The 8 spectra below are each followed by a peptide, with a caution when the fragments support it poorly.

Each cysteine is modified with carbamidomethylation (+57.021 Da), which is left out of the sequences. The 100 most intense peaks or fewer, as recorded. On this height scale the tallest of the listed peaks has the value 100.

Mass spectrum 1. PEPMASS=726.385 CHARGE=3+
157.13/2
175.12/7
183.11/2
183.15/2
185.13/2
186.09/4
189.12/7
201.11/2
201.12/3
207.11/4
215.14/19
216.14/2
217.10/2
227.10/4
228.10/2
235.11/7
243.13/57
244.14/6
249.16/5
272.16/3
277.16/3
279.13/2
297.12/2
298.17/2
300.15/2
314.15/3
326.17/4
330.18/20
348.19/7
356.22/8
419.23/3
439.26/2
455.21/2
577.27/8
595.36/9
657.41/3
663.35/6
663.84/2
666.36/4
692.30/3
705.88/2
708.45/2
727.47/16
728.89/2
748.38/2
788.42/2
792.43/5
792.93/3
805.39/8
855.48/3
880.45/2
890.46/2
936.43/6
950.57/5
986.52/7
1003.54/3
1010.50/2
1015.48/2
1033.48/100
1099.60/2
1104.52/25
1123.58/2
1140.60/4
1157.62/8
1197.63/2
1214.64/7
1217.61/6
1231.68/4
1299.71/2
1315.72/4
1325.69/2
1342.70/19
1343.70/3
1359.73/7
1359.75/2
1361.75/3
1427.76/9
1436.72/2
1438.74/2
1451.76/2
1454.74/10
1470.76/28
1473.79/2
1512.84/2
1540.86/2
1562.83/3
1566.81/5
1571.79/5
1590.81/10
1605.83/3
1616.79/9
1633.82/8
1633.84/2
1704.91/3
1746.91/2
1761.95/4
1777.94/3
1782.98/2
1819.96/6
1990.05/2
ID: IEIPEVLRPYMK[Carbamyl]GQQYIG (40%)
Ions assigned: 189.12 = y2, 215.14 = a2, 216.14 = a2 iso1, 243.13 = b2, 244.14 = b2 iso1, 356.22 = b3, 950.57 = b8, 986.52 = b16-17^2+, 1512.84 = b12

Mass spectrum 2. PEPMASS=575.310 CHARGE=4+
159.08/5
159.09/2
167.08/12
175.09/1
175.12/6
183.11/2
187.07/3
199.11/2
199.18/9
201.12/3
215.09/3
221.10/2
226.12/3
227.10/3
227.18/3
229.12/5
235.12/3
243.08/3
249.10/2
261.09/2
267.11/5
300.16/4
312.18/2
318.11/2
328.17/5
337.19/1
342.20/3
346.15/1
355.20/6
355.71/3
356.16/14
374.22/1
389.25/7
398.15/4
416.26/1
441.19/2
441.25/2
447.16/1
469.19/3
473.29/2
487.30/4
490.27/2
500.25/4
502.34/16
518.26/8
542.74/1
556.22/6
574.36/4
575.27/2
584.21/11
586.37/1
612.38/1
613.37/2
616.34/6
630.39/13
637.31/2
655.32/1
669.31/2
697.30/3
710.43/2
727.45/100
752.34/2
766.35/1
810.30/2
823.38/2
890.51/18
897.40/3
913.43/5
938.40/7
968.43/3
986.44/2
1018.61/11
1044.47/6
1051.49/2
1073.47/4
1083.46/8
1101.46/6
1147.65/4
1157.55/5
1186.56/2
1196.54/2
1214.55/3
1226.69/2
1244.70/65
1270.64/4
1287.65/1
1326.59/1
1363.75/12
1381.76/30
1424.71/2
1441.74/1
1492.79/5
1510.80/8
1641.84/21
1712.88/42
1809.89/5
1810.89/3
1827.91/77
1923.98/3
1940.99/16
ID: HRYEVNNMLLK[Carbamyl]QIEAAGLR (40%)
Ions assigned: 175.12 = y1, 229.12 = b3^2+, 416.26 = y4, 487.30 = y5, 616.34 = y6, 913.43 = b7, 1044.47 = b8, 1157.55 = b9, 1270.64 = b10, 1424.71 = b11-17, 1441.74 = b11

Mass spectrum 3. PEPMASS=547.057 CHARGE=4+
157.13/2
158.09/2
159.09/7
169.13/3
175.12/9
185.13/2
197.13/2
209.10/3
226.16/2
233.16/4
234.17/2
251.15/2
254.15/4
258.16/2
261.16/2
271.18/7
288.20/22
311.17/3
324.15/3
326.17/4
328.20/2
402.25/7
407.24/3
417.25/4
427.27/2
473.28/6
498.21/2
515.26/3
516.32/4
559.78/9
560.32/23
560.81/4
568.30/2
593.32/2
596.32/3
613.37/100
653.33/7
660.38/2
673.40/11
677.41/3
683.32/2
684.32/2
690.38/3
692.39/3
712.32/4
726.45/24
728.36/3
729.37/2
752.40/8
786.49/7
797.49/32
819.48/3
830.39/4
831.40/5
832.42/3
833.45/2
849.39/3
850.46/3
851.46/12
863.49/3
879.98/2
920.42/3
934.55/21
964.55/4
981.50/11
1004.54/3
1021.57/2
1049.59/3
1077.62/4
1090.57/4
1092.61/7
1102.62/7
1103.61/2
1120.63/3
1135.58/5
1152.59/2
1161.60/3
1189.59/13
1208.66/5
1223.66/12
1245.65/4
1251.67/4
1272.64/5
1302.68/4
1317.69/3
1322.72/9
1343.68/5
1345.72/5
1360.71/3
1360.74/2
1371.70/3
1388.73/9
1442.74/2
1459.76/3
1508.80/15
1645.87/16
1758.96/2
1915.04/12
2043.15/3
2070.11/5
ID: VK[Carbamyl]GVIHWVSAMHALPVEIR (45%); or [Carbamyl]-VKGVIHWVSAMHALPVEIR (40%)
The peaks do not settle the modification site.
Ions assigned under the best match: 157.13 = internal AL-28, 158.09 = y1-17, 159.09 = immonium W, 169.13 = internal PV-28, 175.12 = y1, 185.13 = internal AL, 197.13 = internal PV, 209.10 = internal HA, 251.15 = internal IH, 254.15 = b2-17, 271.18 = b2, 288.20 = y2, 311.17 = b3-17, 324.15 = internal HW, 326.17 = internal PVE, 328.20 = b3, 407.24 = internal GVIH, 417.25 = y3, 427.27 = b4, 516.32 = y4, 613.37 = y5, 660.38 = b6-17, 677.41 = b6, 726.45 = y6, 797.49 = y7, 863.49 = b7, 879.98 = y15^2+, 934.55 = y8, 1049.59 = b9, 1102.62 = b10-18, 1120.63 = b10, 1223.66 = y11, 1251.67 = b11, 1322.72 = y12, 1360.74 = a12, 1371.70 = b12-17, 1388.73 = b12, 1442.74 = b13-17, 1459.76 = b13, 1508.80 = y13, 1645.87 = y14, 1758.96 = y15, 1915.04 = y17

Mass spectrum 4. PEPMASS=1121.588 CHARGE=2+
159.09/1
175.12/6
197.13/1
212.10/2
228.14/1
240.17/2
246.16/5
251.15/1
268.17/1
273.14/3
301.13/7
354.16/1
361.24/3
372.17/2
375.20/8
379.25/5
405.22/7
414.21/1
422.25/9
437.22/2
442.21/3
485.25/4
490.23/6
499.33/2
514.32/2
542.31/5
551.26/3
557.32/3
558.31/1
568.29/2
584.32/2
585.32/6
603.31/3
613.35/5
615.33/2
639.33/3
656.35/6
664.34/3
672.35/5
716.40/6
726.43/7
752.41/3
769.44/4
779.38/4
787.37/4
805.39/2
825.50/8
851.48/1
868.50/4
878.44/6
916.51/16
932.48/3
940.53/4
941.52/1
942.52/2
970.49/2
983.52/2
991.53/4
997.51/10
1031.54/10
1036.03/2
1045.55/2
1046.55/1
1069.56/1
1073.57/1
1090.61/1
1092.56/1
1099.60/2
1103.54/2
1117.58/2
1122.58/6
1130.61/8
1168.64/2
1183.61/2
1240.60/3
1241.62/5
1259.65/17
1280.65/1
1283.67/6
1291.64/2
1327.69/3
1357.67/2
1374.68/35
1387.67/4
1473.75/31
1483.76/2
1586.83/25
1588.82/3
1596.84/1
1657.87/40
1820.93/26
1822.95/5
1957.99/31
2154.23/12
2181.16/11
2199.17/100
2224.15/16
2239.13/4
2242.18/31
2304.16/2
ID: [Carbamyl]-KLHYALVDEVDSILIDEAR (60%); or K[Carbamyl]LHYALVDEVDSILIDEAR (30%)
The peaks do not settle the modification site.
Ions assigned under the best match: 175.12 = y1, 246.16 = y2, 251.15 = internal LH, 268.17 = b2-17, 273.14 = internal HY-28, 301.13 = internal HY, 372.17 = internal HYA, 375.20 = y3, 405.22 = b3-17, 414.21 = internal LHY, 422.25 = b3, 485.25 = internal LHYA, 490.23 = y4, 557.32 = a4, 568.29 = b4-17, 585.32 = b4, 603.31 = y5, 639.33 = b5-17, 656.35 = b5, 716.40 = y6, 752.41 = b6-17, 769.44 = b6, 851.48 = b7-17, 868.50 = b7, 916.51 = y8, 970.49 = y17-18^2+, 1031.54 = y9, 1036.03 = y18^2+, 1130.61 = y10, 1259.65 = y11, 1374.68 = y12, 1473.75 = y13, 1586.83 = y14, 1657.87 = y15, 1820.93 = y16, 1957.99 = y17, 2242.18 = precursor

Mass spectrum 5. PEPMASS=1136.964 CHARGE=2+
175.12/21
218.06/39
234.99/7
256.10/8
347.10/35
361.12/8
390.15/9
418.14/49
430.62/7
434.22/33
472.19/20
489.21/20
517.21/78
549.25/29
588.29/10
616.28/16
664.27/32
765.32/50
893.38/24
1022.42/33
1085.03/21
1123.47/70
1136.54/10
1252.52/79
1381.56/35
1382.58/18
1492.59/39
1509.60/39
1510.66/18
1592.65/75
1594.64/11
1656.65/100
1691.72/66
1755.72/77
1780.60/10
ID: GCEAVVM[Oxidation]QEETEQTDDCVR isolated at M+1 (99%)
Ions assigned: 175.12 = y1, 218.06 = b2, 347.10 = b3, 361.12 = internal CEA, 390.15 = a4, 418.14 = b4, 434.22 = y3, 489.21 = a5, 517.21 = b5, 549.25 = y4, 616.28 = b6, 664.27 = y5, 765.32 = y6, 893.38 = y7, 1022.42 = y8, 1123.47 = y9, 1252.52 = y10, 1381.56 = y11, 1492.59 = y12-17, 1509.60 = y12, 1592.65 = y13-64, 1656.65 = y13, 1691.72 = y14-64, 1755.72 = y14

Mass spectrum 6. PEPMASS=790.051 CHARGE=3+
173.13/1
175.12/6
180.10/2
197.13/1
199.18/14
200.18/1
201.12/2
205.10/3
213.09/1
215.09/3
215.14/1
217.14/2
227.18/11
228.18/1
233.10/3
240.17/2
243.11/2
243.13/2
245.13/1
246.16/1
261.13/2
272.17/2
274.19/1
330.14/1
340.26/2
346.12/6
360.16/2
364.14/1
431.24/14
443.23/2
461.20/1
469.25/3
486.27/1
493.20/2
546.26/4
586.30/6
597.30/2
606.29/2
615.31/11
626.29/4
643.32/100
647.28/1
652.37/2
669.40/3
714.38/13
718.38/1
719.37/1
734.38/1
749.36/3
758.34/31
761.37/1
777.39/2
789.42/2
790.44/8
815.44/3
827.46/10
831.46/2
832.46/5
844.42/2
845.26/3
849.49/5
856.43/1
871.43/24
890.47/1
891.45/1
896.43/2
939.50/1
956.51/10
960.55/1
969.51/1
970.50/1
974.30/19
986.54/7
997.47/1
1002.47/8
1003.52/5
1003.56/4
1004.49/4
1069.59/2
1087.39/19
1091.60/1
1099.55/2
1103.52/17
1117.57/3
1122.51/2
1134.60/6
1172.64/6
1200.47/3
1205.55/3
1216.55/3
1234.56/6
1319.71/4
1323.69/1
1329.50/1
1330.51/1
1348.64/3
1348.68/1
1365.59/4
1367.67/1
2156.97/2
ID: none found

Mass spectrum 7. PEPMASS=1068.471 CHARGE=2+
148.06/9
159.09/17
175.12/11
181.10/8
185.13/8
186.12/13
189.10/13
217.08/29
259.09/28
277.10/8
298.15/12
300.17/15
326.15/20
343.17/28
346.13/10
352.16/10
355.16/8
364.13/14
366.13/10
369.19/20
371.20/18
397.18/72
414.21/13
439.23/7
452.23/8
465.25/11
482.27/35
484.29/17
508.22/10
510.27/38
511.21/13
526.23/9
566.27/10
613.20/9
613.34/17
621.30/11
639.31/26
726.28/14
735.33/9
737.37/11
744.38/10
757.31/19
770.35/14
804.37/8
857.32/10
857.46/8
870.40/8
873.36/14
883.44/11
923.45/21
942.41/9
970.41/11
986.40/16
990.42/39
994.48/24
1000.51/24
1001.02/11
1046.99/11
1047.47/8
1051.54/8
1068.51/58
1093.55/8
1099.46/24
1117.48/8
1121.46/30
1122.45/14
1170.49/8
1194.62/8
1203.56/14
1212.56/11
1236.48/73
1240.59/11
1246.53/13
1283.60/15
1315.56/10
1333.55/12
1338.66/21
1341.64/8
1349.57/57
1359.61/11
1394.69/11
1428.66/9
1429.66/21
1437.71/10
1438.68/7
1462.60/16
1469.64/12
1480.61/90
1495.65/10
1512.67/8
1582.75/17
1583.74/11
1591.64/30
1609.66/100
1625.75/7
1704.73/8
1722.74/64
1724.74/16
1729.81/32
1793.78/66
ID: GGGK[Carbamyl]ALEMIDMHGGDLFSEE (90%)
Ions assigned: 148.06 = y1, 185.13 = internal AL, 217.08 = internal SE, 259.09 = y2-18, 277.10 = y2, 300.17 = internal GK[Carbamyl]A, 326.15 = b4-17, 343.17 = b4, 364.13 = y3, 397.18 = b5-17, 414.21 = b5, 510.27 = b6-17, 511.21 = y4, 639.31 = b7-17, 770.35 = b8-17, 804.37 = b16-18^2+, 883.44 = b9-17, 990.42 = y9, 1121.46 = y10, 1236.48 = y11, 1283.60 = b12, 1349.57 = y12, 1462.60 = y13-18, 1480.61 = y13, 1512.67 = b15, 1591.64 = y14-18, 1609.66 = y14, 1625.75 = b16, 1704.73 = y15-18, 1722.74 = y15, 1793.78 = y16

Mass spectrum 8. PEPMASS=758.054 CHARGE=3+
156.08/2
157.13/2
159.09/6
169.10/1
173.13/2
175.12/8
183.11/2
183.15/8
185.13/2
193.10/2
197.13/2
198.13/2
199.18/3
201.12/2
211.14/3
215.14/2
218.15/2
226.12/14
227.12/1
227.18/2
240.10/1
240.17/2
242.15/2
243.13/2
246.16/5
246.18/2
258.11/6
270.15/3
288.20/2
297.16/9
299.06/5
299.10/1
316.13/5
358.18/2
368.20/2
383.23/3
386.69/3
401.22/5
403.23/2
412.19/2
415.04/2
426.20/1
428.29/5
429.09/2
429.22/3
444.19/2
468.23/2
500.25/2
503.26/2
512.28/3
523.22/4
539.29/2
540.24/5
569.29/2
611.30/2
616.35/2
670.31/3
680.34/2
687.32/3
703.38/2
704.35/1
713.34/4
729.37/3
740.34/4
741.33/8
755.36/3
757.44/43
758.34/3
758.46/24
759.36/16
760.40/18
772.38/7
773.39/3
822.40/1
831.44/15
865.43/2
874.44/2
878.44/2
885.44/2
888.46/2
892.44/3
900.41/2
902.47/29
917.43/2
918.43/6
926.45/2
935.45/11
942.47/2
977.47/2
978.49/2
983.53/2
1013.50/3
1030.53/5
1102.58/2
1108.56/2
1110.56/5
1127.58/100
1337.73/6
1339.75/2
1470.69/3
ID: K[Carbamyl]WASAQGYPIPQAAGSLQEAR (75%); or [Carbamyl]-KWASAQGYPIPQAAGSLQEAR (10%)
The peaks do not settle the modification site.
Ions assigned under the best match: 159.09 = immonium W, 173.13 = internal SL-28, 175.12 = y1, 183.11 = internal SL-18, 183.15 = internal PI-28, 198.13 = internal PQ-28, 201.12 = internal SL, 211.14 = internal PI, 226.12 = internal PQ, 227.12 = internal PQ iso1, 240.10 = internal QE-18, 242.15 = internal LQ, 246.16 = y2, 258.11 = internal QE, 297.16 = internal PQA, 358.18 = b2, 368.20 = internal PQAA, 386.69 = b7^2+, 468.23 = b8^2+, 503.26 = y4, 569.29 = b5-18, 616.35 = y5, 703.38 = y6, 755.36 = b7-17, 760.40 = y7, 772.38 = b7, 831.44 = y8, 885.44 = y9-17, 902.47 = y9, 917.43 = b8-18, 918.43 = b8-17, 935.45 = b8, 1013.50 = y10-17, 1030.53 = y10, 1110.56 = y11-17, 1127.58 = y11, 1337.73 = y13

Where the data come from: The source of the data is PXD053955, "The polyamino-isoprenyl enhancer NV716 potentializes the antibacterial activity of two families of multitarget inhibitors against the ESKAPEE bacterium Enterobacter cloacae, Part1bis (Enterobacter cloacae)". organism=Enterobacter cloacae. Enzyme: trypsin. Mass spectrometer: Q Exactive Plus. Where isotope peaks gave a fragment's charge, it was converted to its singly charged m/z.